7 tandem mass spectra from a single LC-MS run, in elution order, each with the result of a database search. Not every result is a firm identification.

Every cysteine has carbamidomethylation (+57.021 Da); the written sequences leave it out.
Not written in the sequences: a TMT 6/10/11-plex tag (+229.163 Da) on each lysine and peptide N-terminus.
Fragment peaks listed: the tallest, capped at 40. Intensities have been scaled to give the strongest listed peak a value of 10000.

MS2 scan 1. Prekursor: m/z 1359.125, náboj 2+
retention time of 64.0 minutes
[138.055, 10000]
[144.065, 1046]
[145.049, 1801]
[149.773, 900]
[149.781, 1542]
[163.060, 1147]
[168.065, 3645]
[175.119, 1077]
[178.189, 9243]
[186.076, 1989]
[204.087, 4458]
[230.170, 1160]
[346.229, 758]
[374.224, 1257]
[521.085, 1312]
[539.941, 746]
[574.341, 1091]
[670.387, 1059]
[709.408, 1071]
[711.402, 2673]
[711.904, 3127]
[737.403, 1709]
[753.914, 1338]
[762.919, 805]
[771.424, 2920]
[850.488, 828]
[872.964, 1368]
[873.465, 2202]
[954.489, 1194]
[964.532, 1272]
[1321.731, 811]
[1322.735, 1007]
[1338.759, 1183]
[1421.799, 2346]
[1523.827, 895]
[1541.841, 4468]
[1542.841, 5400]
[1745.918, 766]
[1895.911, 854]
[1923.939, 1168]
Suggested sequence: GSLSYLN(+1378.48)VTR (0.90)
Modified residues: an N-glycan of composition HexNAc2Hex6 on N7 | Elemental formula: C108[13C]4H186N17[15N]O58 | Intensity explained: 58% | Observed mass: 2716.235 Da
Ions assigned:
y1: 175.119
b2: 374.224
b4: 574.341
b5: 737.403
b6: 850.488
b7: 964.532
a2: 346.229
a5: 709.408
oxonium HexNAc fragment: 138.055
oxonium HexNAc fragment: 144.065
oxonium HexNAc-2H2O: 168.065
oxonium HexNAc-H2O: 186.076
oxonium HexNAc: 204.087
Y1++: 771.424
Y2++: 872.964
Y0: 1338.759
Y1: 1541.841
intact tag: 230.170
Y2++ 13C: 873.465
Y1 13C: 1542.841

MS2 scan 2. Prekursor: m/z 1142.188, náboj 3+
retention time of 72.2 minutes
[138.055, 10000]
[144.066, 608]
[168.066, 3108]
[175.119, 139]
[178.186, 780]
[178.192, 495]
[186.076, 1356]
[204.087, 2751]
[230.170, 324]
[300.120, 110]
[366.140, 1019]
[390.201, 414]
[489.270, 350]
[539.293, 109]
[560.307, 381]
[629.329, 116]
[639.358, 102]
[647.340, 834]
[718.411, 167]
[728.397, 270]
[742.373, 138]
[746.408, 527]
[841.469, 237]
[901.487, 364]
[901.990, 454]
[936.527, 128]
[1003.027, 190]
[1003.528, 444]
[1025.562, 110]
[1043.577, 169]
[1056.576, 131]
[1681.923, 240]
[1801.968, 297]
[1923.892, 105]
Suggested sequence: CVASVPSIPGLN(+1825.66)R (0.90)
Modified residues: an N-glycan of composition HexNAc5Hex5 on N12 | Elemental formula: C136[13C]4H235N24[15N]O70S | Intensity explained: 91% | Observed mass: 3423.542 Da
Ions assigned:
y1: 175.119
b1: 390.201
b2: 489.270
b3: 560.307
b4: 647.340
b5: 746.408
b8: 1043.577
y5-NH3: 539.293
b4-H2O: 629.329
b5-H2O: 728.397
b8-H2O: 1025.562
a5: 718.411
oxonium HexNAc fragment: 138.055
oxonium HexNAc fragment: 144.066
oxonium HexNAc-2H2O: 168.066
oxonium HexNAc-H2O: 186.076
oxonium HexNAc: 204.087
oxonium HexHexNAc: 366.140
Y1++: 901.487
Y2++: 1003.027
Y1: 1801.968
intact tag: 230.170
Y1++ 13C: 901.990
Y2++ 13C: 1003.528

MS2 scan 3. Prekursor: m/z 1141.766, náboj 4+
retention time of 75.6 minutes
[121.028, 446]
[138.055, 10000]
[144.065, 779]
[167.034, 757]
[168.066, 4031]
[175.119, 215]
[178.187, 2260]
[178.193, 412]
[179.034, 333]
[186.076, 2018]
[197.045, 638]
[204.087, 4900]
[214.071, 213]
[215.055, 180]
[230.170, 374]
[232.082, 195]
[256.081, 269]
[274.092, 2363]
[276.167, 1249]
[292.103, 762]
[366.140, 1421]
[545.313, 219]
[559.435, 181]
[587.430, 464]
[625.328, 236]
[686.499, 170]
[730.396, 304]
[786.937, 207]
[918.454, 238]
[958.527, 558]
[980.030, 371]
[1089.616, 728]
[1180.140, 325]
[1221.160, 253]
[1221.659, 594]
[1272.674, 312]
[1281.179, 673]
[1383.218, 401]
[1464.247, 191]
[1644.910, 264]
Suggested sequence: unknown
Observed mass: 4563.035 Da

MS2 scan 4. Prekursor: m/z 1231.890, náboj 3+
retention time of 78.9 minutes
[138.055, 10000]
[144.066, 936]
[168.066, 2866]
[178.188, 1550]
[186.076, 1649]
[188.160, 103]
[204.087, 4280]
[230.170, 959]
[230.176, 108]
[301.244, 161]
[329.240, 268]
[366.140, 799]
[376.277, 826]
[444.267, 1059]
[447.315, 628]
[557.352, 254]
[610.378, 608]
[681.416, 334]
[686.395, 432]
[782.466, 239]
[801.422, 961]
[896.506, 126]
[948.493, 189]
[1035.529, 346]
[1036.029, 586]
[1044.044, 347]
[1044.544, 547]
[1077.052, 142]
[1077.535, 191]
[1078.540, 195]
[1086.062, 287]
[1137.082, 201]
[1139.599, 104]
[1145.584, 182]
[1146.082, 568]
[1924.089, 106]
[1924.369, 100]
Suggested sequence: VDLEDFENNTAYAK, glycosylated (about 1607 Da of glycan, composition uncertain) (0.90)
Observed mass: 3692.648 Da
Ions assigned:
y1: 376.277
y2: 447.315
y3: 610.378
y4: 681.416
y5: 782.466
y6: 896.506
y8: 1139.599
b1: 329.240
b2: 444.267
b3: 557.352
b4: 686.395
b5: 801.422
b6: 948.493
b7: 1077.535
a1: 301.244
oxonium HexNAc fragment: 138.055
oxonium HexNAc fragment: 144.066
oxonium HexNAc-2H2O: 168.066
oxonium HexNAc-H2O: 186.076
oxonium HexNAc: 204.087
oxonium HexHexNAc: 366.140
Y0++: 1044.044
Y1++: 1145.584
intact tag: 230.170
Y0++ 13C: 1044.544
b7 13C: 1078.540

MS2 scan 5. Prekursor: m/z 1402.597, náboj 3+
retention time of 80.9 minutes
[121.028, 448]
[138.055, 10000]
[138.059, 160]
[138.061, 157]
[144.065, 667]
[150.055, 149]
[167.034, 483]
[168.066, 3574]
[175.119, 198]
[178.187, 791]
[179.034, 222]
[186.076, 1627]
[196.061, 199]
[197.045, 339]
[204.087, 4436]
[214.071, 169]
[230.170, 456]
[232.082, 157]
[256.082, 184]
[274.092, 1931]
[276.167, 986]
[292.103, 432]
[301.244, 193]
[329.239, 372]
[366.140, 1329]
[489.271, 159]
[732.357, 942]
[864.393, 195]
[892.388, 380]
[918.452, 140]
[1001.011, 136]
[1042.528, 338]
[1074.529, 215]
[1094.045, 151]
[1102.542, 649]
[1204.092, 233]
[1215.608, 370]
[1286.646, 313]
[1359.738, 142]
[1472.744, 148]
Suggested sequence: VCQDCPLLAPLN(+2204.77)DTR (0.90)
Modified residues: an N-glycan of composition HexNAc4Hex5NeuAc2 on N12 | Elemental formula: C165[13C]4H278N29[15N]O88S2 | Intensity explained: 85% | Observed mass: 4204.769 Da
Ions assigned:
y1: 175.119
y2: 276.167
b1: 329.239
b2: 489.271
b4: 732.357
b5: 892.388
b8: 1215.608
b9: 1286.646
a1: 301.244
a5: 864.393
oxonium HexNAc fragment: 138.055
oxonium HexNAc fragment: 144.065
oxonium HexNAc-2H2O: 168.066
oxonium HexNAc-H2O: 186.076
oxonium HexNAc: 204.087
oxonium NeuAc-H2O: 274.092
oxonium NeuAc: 292.103
oxonium HexHexNAc: 366.140
Y0++: 1001.011
Y2++: 1204.092
intact tag: 230.170

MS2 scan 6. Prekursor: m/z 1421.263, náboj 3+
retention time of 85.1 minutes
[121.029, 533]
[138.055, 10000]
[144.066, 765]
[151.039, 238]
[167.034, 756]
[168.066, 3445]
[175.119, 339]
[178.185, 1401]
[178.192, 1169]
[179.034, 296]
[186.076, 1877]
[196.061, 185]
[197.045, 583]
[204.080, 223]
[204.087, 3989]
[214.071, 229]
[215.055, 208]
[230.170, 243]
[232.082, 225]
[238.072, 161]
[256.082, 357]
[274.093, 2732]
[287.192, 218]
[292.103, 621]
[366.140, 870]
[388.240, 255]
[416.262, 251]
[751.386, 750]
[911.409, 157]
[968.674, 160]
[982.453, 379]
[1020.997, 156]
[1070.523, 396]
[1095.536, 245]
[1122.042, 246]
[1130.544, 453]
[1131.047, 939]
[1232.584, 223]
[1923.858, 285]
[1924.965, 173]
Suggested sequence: no peptide assigned
Observed mass: 4260.767 Da

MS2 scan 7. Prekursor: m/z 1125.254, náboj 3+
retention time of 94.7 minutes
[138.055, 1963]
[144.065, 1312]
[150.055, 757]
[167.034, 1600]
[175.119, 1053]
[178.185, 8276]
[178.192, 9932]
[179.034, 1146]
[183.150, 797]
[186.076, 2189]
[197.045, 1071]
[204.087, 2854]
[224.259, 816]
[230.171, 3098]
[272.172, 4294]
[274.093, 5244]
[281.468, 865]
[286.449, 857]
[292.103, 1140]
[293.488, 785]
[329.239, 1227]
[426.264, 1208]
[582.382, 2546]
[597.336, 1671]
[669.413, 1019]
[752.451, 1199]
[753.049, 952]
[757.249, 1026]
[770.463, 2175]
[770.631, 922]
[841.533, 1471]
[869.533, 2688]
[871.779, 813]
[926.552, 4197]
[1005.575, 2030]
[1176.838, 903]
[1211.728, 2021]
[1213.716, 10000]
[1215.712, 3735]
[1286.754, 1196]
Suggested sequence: VGPVSTVGITAPLPTPLPVEPR, carrying O-linked sugar of composition HexNAc1Hex1NeuAc2 (+947.323 Da) at an undetermined site (0.90)
Observed mass: 3372.740 Da
Ions assigned:
y1: 175.119
y2: 272.172
y5: 597.336
y9: 1005.575
y11: 1215.712
y12: 1286.754
b1: 329.239
b4: 582.382
b5: 669.413
b6: 770.463
b7: 869.533
b8: 926.552
b11: 1211.728
b6-H2O: 752.451
a7: 841.533
oxonium HexNAc fragment: 138.055
oxonium HexNAc fragment: 144.065
oxonium HexNAc-H2O: 186.076
oxonium HexNAc: 204.087
oxonium NeuAc-H2O: 274.093
oxonium NeuAc: 292.103
Y0++: 1213.716
intact tag: 230.171

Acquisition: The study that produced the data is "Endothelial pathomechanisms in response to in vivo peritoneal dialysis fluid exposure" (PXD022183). The sample comes from Homo sapiens. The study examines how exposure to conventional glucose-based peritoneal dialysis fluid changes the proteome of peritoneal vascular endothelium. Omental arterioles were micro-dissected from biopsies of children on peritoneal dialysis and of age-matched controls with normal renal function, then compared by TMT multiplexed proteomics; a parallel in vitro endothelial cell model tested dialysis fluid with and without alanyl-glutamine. Proteins were subjected to digestion with trypsin. Spectra were acquired by HCD fragmentation; the instrument was Q Exactive.